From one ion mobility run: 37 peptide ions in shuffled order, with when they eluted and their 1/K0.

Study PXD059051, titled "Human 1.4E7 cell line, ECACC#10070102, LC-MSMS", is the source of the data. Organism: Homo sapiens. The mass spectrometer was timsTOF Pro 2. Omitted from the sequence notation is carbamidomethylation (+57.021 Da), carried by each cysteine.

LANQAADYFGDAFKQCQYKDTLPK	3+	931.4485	31.7	1.128
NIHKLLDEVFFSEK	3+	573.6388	36.0	0.814
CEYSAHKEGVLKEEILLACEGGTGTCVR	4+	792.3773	27.1	1.007
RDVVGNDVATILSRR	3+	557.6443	28.2	0.857
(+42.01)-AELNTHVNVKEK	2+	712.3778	14.1	0.991
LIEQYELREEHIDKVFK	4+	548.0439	25.5	0.798
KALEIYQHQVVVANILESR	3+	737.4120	32.1	0.891
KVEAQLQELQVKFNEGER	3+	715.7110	27.1	0.933
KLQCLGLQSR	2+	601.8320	14.3	0.906
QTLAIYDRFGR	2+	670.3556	25.5	0.976
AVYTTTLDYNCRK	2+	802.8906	16.7	1.059
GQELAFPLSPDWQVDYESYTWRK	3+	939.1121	41.1	0.984
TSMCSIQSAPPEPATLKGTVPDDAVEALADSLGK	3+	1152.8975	40.8	1.152
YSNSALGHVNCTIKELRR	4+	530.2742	20.6	0.768
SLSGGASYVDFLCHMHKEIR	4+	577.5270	32.4	0.834
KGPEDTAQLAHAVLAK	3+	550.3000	22.9	0.821
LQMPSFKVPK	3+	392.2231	28.5	0.756
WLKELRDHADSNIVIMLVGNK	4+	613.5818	35.8	0.859
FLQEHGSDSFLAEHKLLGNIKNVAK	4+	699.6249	29.1	0.956
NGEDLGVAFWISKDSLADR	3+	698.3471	38.1	0.879
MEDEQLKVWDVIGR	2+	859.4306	34.6	1.074
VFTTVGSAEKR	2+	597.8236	10.1	0.924
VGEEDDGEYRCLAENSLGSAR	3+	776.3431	24.1	0.893
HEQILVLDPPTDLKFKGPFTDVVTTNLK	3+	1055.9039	37.9	1.197
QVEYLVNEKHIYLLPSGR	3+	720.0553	30.0	0.903
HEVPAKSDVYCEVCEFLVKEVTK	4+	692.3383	39.4	0.923
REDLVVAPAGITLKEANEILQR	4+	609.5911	36.2	0.873
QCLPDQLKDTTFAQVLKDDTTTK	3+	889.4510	33.8	1.099
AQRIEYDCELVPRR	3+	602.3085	18.2	0.852
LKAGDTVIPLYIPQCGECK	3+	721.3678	33.6	0.876
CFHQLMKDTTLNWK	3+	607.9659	25.4	0.862
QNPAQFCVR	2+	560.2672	16.2	0.859
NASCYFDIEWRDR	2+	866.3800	30.8	1.083
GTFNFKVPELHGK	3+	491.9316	27.1	0.762
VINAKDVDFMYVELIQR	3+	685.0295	40.6	0.919
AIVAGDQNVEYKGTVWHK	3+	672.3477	19.1	0.908
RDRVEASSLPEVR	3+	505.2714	13.2	0.799